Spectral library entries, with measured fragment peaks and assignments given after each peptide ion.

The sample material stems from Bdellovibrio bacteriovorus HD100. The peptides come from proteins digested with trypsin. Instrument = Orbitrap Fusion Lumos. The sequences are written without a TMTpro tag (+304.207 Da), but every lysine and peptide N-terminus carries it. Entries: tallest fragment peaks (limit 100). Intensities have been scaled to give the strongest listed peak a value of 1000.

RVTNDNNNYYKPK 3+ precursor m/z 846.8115
226.793 (122) 226.812 (748)
226.830 (1000) 230.170 (92)
233.181 (146) 243.384 (99)
336.666 (100) 490.841 (123) [y_3²⁺]
538.749 (131) 548.372 (663) [y_2]
559.799 (118) [b_7²⁺] 616.817 (204) [b_8²⁺]
698.348 (128) [b_9²⁺] 745.383 (155)
837.938 (119) 841.140 (175) [precursor-NH3³⁺]
841.472 (419) [precursor-NH3³⁺ iso1] 890.501 (265) [b_5]
987.519 (132) [b_6-NH3] 996.533 (362)
1181.636 (203) 1189.144 (214)
1189.650 (633) 1232.624 (121) [b_8]
1478.588 (114)
Match confidence: confident

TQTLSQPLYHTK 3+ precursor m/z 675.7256
110.071 (193) [imm H] 211.144 (130) [int. PL]
216.097 (66) [int. SQ] 226.811 (39)
226.827 (167) 230.169 (72)
233.181 (43) 239.114 (46) [int. HT]
268.165 (67) 273.135 (55) [int. YH-CO]
295.200 (94) 301.129 (151) [int. YH]
305.214 (85) [cleaved tag] 309.182 (141)
318.187 (124) 336.211 (248) [y_3-H2O²⁺]
345.217 (281) [y_3²⁺] 365.724 (214)
374.206 (73) [int. PLY] 374.729 (185)
388.289 (52) 400.236 (40)
406.261 (180) [b_1] 408.287 (76)
409.240 (131) 417.743 (156) [y_4-H2O²⁺]
418.245 (201) 426.748 (130) [y_4²⁺]
451.319 (511) [y_1] 473.269 (86)
522.811 (95) [y_6-H2O²⁺] 530.801 (134)
531.816 (307) [y_6²⁺] 534.316 (229) [b_2]
552.367 (1000) [y_2] 562.351 (65)
576.361 (91) 587.336 (62) [y_7-NH3²⁺]
617.357 (178) [b_3-H2O] 635.367 (667) [b_3]
643.881 (98) 670.054 (84) [precursor-NH3³⁺]
671.413 (145) [y_3-H2O] 689.425 (742) [y_3]
704.432 (35) 720.460 (56) [a_4]
730.444 (47) [b_4-H2O] 737.408 (50) [b_10²⁺]
745.402 (20) 746.429 (20) [y_10²⁺]
748.451 (432) [b_4] 787.929 (32) [b_11²⁺]
803.944 (15) 807.489 (29) [a_5]
817.472 (229) [b_5-H2O] 834.484 (91) [y_4-H2O]
835.482 (386) [b_5] 851.498 (20)
852.491 (436) [y_4] 932.515 (130)
934.522 (123) 935.538 (182)
945.530 (278) [b_6-H2O] 963.542 (728) [b_6]
965.569 (77) [y_5] 1012.536 (16)
1018.556 (17) 1044.618 (61) [y_6-H2O]
1060.594 (21) [b_7] 1061.627 (25)
1062.624 (351) [y_6] 1128.663 (16)
1130.638 (21) 1145.691 (38) [a_8]
1155.653 (18) 1156.652 (21) [b_8-NH3]
1172.676 (20) [y_7-H2O] 1173.678 (190) [b_8]
1224.674 (16) 1277.726 (54) [y_8]
1308.756 (32) 1319.702 (27)
1336.740 (89) [b_9] 1390.801 (20) [y_9]
1476.567 (15) 1554.164 (17)
1702.897 (41) 1710.911 (43)
1712.929 (21) 1713.910 (23)
1714.919 (29) 1716.940 (19)
1732.883 (17) 1809.493 (14)
Match confidence: confident

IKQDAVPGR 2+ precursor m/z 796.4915
226.822 (179) 230.170 (72)
232.176 (22) 233.180 (48)
305.214 (66) [cleaved tag] 312.166 (98) [y_3-NH3]
321.254 (14) 329.193 (311) [y_3]
329.216 (25) 390.303 (51) [a_1]
418.298 (106) [b_1] 425.801 (18)
428.261 (32) [y_4] 450.314 (15)
499.298 (833) [y_5] 547.345 (79) [b_4²⁺]
582.864 (112) [b_5²⁺] 587.846 (20) [y_8²⁺]
597.298 (16) [y_6-NH3] 614.325 (42) [y_6]
618.399 (24) 623.394 (15) [b_6-H2O²⁺]
632.398 (212) [b_6²⁺] 644.387 (22)
676.393 (20) [int. KQD] 679.276 (14)
680.404 (16) 742.382 (44) [y_7]
745.293 (20) 766.475 (23)
775.480 (31) 778.500 (23)
787.483 (48) [precursor-H2O²⁺] 787.979 (159) [precursor-NH3²⁺]
834.495 (17) 850.599 (54) [b_2]
883.305 (15) 940.964 (16)
978.652 (26) [b_3] 1003.583 (18)
1092.683 (22) 1093.683 (402) [b_4]
1093.834 (20) 1102.653 (65)
1106.662 (48) 1108.669 (33)
1164.722 (82) [b_5] 1174.685 (115) [y_8]
1235.793 (59) [a_6] 1263.791 (195) [b_6]
1287.766 (44) 1359.804 (67)
1362.808 (121) 1413.814 (96)
1417.829 (86) 1419.828 (67)
1430.839 (1000) 1434.849 (797)
1436.857 (669)
Match confidence: confident

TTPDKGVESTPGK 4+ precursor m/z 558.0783
213.087 (34) [int. PD] 222.123 (14)
226.813 (36) 226.829 (53)
230.170 (39) 233.180 (41)
245.154 (13) 277.192 (10)
288.203 (21) 298.140 (16)
303.201 (560) [y_3²⁺] 305.214 (93) [cleaved tag]
323.198 (64) 351.708 (84)
353.724 (26) [y_4²⁺] 379.230 (21)
387.246 (27) 388.288 (85)
397.572 (22) 403.575 (74)
405.314 (20) 406.262 (81) [b_1]
430.595 (16) 436.597 (17)
451.320 (160) [y_1] 463.284 (26)
489.299 (64) [b_2-H2O] 490.331 (23) [y_2-H2O]
507.307 (256) [b_2] 508.342 (463) [y_2]
576.349 (249) [b_5²⁺] 590.864 (52)
595.854 (66) [b_6-H2O²⁺] 604.361 (88) [b_3]
604.860 (1000) [b_6²⁺] 605.401 (697)
640.396 (136) 645.386 (33) [b_7-H2O²⁺]
653.893 (34) 654.394 (279) [b_7²⁺]
718.915 (159) [b_8²⁺] 719.401 (91)
753.426 (167) [b_9-H2O²⁺] 757.444 (59)
757.934 (52) 758.443 (95)
762.430 (90) [b_9²⁺] 803.951 (47) [b_10-H2O²⁺]
812.956 (49) [b_10²⁺] 922.519 (12) [y_6]
930.517 (13) [int. PDKGVE] 957.580 (10)
990.549 (14) 1047.580 (32)
1049.577 (15) 1051.583 (11)
1053.600 (12) 1118.643 (12)
1146.642 (26) 1275.685 (13)
1277.695 (12) 1344.709 (16)
1358.774 (12) 1359.737 (10)
1360.753 (13) 1361.741 (15)
1362.768 (20) 1435.785 (11)
Match confidence: confident

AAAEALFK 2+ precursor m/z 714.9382
207.113 (41) 215.139 (47)
216.098 (95) 226.814 (251)
226.830 (255) 227.103 (89)
230.169 (214) 232.176 (42)
233.180 (135) 262.119 (53)
305.214 (268) [cleaved tag] 316.187 (41)
345.158 (59) 348.258 (76) [a_1]
367.721 (268) 375.234 (203)
376.254 (330) [b_1] 377.240 (67)
388.290 (92) 407.706 (174)
416.712 (38) 418.247 (40)
447.287 (276) [b_2] 451.319 (561) [y_1]
468.279 (137) 481.241 (53)
508.340 (479) 518.325 (199) [b_3]
582.318 (420) 588.788 (112)
597.790 (128) 598.388 (451) [y_2]
619.378 (80) 632.322 (40)
637.383 (339) 647.366 (398) [b_4]
666.398 (31) 667.403 (33)
690.412 (28) [a_5] 691.336 (32)
711.470 (194) [y_3] 717.387 (151)
718.404 (506) [b_5] 734.435 (1000)
745.384 (356) 782.508 (205) [y_4]
803.497 (56) [a_6] 804.423 (37)
814.404 (309) 831.488 (484) [b_6]
831.577 (31) 832.413 (501)
835.483 (186) 911.554 (147) [y_5]
933.476 (36) 950.567 (43) [a_7]
951.497 (92) 961.480 (69)
978.557 (214) [b_7] 979.474 (217)
980.494 (96) 982.584 (154) [y_6]
1053.622 (188) [y_7] 1054.591 (30)
1093.527 (136) 1124.670 (67)
1176.571 (81) 1194.584 (71)
1196.695 (56) 1199.711 (89)
1249.714 (47) 1253.713 (36)
1267.731 (692) 1270.708 (84)
1271.739 (569) 1273.752 (462)
Match confidence: confident